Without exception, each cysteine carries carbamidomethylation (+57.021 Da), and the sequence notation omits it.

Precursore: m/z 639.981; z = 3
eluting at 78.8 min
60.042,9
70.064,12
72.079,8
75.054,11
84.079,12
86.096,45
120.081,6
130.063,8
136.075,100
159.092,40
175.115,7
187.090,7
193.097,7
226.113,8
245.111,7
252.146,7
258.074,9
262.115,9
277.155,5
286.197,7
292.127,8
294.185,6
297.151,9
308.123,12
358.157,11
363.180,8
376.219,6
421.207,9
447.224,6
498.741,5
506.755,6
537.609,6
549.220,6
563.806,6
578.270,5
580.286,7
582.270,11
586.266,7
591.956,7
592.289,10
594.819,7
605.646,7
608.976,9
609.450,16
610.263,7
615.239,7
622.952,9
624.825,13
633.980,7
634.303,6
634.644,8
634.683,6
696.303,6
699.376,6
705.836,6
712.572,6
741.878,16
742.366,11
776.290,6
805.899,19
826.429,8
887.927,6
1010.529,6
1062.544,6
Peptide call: SGYQDELLWGASWIHR
Posterior probability: 0.45
Alternatives: none of these, probability 0.55
Peak annotations:
y7: 826.429
y8^2+: 506.755
y12^2+: 741.878
y13^2+: 805.899
y13^3+: 537.609
y14^3+: 591.956
b3: 308.123
prec-18^3+: 633.980
prec-17^3+: 634.303
internal DEL: 358.157
Imm-L/I: 86.096
Imm-Y: 136.075
Imm-W: 159.092
y14^3+ 13C: 592.289

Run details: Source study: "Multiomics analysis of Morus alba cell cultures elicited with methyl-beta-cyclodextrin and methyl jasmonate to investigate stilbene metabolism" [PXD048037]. Material from Morus alba was analysed. Conditions of this sample: material: suspension culture cells; extract: total protein, phenol extraction, tryptic digest. The peptides result from digestion with trypsin. Instrument used: 6550 iFunnel Q-TOF LC/MS. Fragmentation used: CID.